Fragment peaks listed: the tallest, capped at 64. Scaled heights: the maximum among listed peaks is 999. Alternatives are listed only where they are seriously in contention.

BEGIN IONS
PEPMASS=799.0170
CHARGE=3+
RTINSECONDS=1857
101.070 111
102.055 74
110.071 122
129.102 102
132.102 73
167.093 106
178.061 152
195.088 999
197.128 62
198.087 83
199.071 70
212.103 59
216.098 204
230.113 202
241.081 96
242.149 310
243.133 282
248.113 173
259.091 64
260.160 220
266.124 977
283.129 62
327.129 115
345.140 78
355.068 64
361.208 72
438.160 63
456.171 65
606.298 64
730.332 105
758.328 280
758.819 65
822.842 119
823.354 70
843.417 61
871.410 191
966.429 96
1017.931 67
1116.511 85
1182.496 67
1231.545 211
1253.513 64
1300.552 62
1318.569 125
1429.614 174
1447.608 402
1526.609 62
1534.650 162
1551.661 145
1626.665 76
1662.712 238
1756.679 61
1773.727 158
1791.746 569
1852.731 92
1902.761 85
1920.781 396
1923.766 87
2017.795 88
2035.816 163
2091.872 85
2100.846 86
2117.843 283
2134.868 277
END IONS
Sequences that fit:
1) GHAPGSGGHLSSADSESQEENTQL, 0.99
Mods: none; Elemental formula: C95H147N31O42; Mass error: -1.2 ppm; Matched intensity: 80%; Cleavages seen: 15 of 23; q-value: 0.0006; Species: Mus musculus; Observed mass: 2394.029 Da
Marked peaks: 132.102 y1; 260.160 y2; 361.208 y3; 195.088 b2; 266.124 b3; 758.328 b9; 871.410 b10; 1116.511 b13; 1231.545 b14; 1318.569 b15; 1447.608 b16; 1534.650 b17; 1662.712 b18; 1791.746 b19; 1920.781 b20; 1017.931 b21²⁺; 242.149 y2-H2O; 243.133 y2-NH3; 248.113 b3-H2O; 1300.552 b15-H2O; 1429.614 b16-H2O; 758.819 b17-H2O²⁺; 822.842 b18-H2O²⁺; 823.354 b18-NH3²⁺; 1773.727 b19-H2O; 1902.761 b20-H2O; 2017.795 b21-NH3; 2117.843 b22-H2O; 167.093 a2; 730.332 a9; 843.417 a10; 198.087 internal SQ-H2O; 212.103 internal TQ-H2O; 216.098 internal SQ; 230.113 internal TQ; 241.081 internal EE-H2O; 259.091 internal EE; 327.129 internal ESQ-H2O; 345.140 internal ESQ; 101.070 immonium Q; 102.055 immonium E; 110.071 immonium H

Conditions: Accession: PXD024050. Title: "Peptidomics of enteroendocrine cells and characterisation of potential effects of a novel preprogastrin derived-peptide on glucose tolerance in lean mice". The sample derives from Mus musculus. Protease digestion: not performed. The data come from Q Exactive.